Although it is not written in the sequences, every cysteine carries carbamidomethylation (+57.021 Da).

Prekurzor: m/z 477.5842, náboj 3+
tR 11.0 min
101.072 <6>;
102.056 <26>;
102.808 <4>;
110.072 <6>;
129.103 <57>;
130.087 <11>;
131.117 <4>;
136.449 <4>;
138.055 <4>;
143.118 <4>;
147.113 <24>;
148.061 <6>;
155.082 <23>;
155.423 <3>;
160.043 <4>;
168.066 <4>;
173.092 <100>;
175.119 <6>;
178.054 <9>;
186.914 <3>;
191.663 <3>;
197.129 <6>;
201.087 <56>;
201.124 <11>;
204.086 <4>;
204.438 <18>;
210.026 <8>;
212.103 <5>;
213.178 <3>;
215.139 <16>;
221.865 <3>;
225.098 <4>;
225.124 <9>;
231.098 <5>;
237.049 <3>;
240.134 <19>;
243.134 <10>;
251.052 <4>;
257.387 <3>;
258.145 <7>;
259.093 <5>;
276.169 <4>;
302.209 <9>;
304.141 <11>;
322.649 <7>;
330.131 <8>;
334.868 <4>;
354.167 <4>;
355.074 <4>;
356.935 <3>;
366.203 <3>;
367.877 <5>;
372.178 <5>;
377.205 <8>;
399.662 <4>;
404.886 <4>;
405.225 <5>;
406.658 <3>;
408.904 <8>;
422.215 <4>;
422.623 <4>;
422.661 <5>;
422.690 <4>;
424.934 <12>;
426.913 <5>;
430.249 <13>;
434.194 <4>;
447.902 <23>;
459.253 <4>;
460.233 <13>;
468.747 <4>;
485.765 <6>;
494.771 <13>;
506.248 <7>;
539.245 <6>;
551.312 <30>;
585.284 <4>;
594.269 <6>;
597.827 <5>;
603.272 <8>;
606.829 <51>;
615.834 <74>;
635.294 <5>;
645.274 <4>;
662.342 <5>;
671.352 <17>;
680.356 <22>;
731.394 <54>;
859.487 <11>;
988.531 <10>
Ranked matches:
* AEELEKPKETEK (very high, 99%)
Modified residues: none; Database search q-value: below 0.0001; Protein: Craniofacial development protein 1 (CFDP1, Q9UEE9); Protein positions: 151-162; Stretches of unproven order: P7-K8, T10-E11
Fragment matches: 102.056 = imm E, 129.103 = y1-H2O, 130.087 = y1-NH3, 147.113 = y1, 173.092 = a2, 201.087 = b2, 215.139 = int(EL-CO), 225.124 = int(EL-H2O), 231.098 = int(ET), 243.134 = int(EL), 258.145 = y2-H2O, 259.093 = int(EE), 330.131 = b3, 354.167 = int(EEL-H2O), 366.203 = y6(2+), 367.877 = y9(3+), 372.178 = int(EEL), 377.205 = y3, 430.249 = y7(2+), 485.765 = y8-H2O(2+), 494.771 = y8(2+), 506.248 = y4, 551.312 = y9(2+), 606.829 = y10-H2O(2+), 615.834 = y10(2+), 671.352 = y11-H2O(2+), 680.356 = y11(2+), 731.394 = y6, 859.487 = y7, 988.531 = y8

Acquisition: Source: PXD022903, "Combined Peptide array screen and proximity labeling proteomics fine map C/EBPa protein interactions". Taxon: Homo sapiens. Sample details: strain: NB4; material: cells; extract: neutravidin pulldown of biotinylated proteins; method: BioID, label-free DDA, Q Exactive HF-X. Proteolysis was carried out with trypsin. MS2 fragmentation method: HCD.